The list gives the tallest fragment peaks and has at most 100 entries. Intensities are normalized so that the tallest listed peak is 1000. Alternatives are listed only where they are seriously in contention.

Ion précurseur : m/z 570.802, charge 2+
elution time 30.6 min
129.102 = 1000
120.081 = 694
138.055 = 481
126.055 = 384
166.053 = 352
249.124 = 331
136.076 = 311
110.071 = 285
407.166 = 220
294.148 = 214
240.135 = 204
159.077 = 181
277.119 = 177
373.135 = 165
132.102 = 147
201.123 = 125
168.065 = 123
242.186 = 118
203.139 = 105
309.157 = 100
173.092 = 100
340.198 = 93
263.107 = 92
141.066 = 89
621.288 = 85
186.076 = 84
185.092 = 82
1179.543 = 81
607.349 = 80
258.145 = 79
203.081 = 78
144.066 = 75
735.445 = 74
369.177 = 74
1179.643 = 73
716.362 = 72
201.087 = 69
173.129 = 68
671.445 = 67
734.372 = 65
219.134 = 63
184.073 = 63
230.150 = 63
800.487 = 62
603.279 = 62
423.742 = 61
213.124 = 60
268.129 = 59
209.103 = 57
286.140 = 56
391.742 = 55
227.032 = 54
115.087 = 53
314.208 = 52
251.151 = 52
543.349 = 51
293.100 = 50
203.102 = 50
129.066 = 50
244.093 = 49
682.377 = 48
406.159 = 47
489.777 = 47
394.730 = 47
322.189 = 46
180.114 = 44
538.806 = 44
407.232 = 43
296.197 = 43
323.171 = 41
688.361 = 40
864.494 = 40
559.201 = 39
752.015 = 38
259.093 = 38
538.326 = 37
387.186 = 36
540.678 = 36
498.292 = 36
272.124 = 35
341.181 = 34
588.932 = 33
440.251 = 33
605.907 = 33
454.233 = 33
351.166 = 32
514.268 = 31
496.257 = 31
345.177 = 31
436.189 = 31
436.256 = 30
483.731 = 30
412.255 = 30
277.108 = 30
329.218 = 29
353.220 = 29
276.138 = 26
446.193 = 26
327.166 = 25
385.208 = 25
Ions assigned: y1 +M[+15.9949] (166.053), y2 +K (294.148), y3 +I (407.232), y5 +SI (607.349), y6 +K (735.445), y7 +E (864.494), b2 +FE (277.119), b3 +E (406.159), b5 +KS (621.288), b6 +I (734.372), y2-CH4SO (230.150), y2-H2O (276.138), y5-CH4SO (543.349), y6-CH4SO (671.445), y7-CH4SO (800.487), y7-H2O²⁺ (423.742), b5-H2O (603.279), b6-H2O (716.362), a2 (249.124), precursor-CH4SO²⁺ (538.806), int SII-H2O (296.197), int SII (314.208), int EKS-H2O (327.166), int KSI (329.218), int EKS (345.177), int EEK-H2O (369.177), int EEK (387.186), F immonium (120.081)
Leading candidate: FEEKSIIKM[+15.9949]
Probability: 0.99
Modifications: oxidation on M9
Explained intensity: 30%
Protein match: Sterol carrier protein 2 (SCP2, P22307)
Location: 267-275
Taxon: Homo sapiens
Order not shown by the fragments: F1-E2

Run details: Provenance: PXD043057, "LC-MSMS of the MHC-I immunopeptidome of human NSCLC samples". Origin (species): Homo sapiens. Sample conditions: material: lung tumor tissue; clinical group: non-small cell lung carcinoma; extract: MHC class I immunoprecipitation (W6/32), eluted peptides. Prep note: protease digestion skipped. Spectra from orbitrap.